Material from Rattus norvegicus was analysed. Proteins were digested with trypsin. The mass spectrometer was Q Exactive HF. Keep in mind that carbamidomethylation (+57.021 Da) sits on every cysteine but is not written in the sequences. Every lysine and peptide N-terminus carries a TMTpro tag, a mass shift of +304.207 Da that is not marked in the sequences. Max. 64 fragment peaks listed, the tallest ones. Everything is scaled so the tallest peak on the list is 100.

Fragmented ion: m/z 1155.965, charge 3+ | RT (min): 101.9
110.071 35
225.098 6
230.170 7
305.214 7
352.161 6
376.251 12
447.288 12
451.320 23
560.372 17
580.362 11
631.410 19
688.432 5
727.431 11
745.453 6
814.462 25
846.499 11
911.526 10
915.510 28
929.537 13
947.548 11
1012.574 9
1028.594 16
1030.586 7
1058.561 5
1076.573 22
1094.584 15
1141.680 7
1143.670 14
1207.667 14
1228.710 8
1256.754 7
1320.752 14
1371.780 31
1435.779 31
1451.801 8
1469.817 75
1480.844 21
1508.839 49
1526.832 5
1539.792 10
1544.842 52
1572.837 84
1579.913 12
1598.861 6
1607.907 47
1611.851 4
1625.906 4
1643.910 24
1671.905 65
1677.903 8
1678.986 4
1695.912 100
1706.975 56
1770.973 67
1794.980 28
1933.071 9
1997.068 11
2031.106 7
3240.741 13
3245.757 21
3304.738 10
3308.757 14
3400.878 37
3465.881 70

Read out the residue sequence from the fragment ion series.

The neutral mass calculated from the precursor m/z 1155.965 and charge 3+ is 3464.873 Da.

Reading the y ions from the C-terminus, with water plus a proton (19.018) as the start:
y1 451.320: +432.302 = K(+304.21)
y2 580.362: +129.042 = E
y3 727.431: +147.069 = F
y4 814.462: +87.031 = S
y5 915.510: +101.048 = T
y6 1028.594: +113.084 = L/I
y7 1141.680: +113.086 = L/I
y8 1228.710: +87.030 = S
y? 1469.817: +241.107 = residues left unassigned
y? 1598.861: +129.044 = E
y? 1695.912: +97.051 = P
y? 1794.980: +99.068 = V
y? 2031.106: +236.126 = possibly H + V
Beyond the last y ion, up to the whole peptide (MH+): 1434.77 = residues left unassigned

The b series goes from the N-terminus, and its starting value is a proton (1.007):
b1 376.251: +375.244 = A with the terminal +304.21
b2 447.288: +71.037 = A
b3 560.372: +113.084 = L/I
b4 631.410: +71.038 = A
b5 688.432: +57.022 = G
b6 745.453: +57.021 = G
b7 846.499: +101.046 = T
b8 947.548: +101.049 = T
b9 1094.584: +147.036 = M(+15.99)
b10 1207.667: +113.083 = L/I
b11 1320.752: +113.085 = L/I
b12 1435.779: +115.027 = D
b13 1572.837: +137.058 = H
b14 1671.905: +99.068 = V
b15 1770.973: +99.068 = V
b17 1997.068: +226.095 = possibly E + P

These singly charged ions give only part of the sequence: AALAGGTTM(+15.99)LLDHVVPE[241.107]SLLTSFEK. L is written for L/I.

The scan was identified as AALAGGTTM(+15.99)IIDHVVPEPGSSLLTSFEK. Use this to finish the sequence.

241.107: PGS, 241.106 by calculation
The peptide's calculated mass is 3464.872 Da.

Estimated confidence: confident
Peak labels: {"immonium H": 110.071, "tag ion": 305.214, "int. DHV": 352.161, "b1": 376.251, "b2": 447.288, "y1": 451.320, "b3": 560.372, "y2": 580.362, "b4": 631.410, "b5": 688.432, "y3": 727.431, "b6": 745.453, "y4": 814.462, "b7": 846.499, "y5": 915.510, "b8-H2O": 929.537, "b8": 947.548, "y6": 1028.594, "b9-CH4SO": 1030.586, "b9-H2O": 1076.573, "b9": 1094.584, "y7": 1141.680, "b10-CH4SO": 1143.670, "b10": 1207.667, "y8": 1228.710, "b11-CH4SO": 1256.754, "b11": 1320.752, "b12-CH4SO": 1371.780, "b12": 1435.779, "y11-H2O": 1451.801, "y11": 1469.817, "b13-CH4SO": 1508.839, "a13": 1544.842, "b13": 1572.837, "y12": 1598.861, "b14-CH4SO": 1607.907, "a14": 1643.910, "b14": 1671.905, "y13-H2O": 1677.903, "y13": 1695.912, "b15-CH4SO": 1706.975, "b15": 1770.973, "y14": 1794.980, "b17-CH4SO": 1933.071, "b17": 1997.068, "y16": 2031.106, "parent": 3465.881}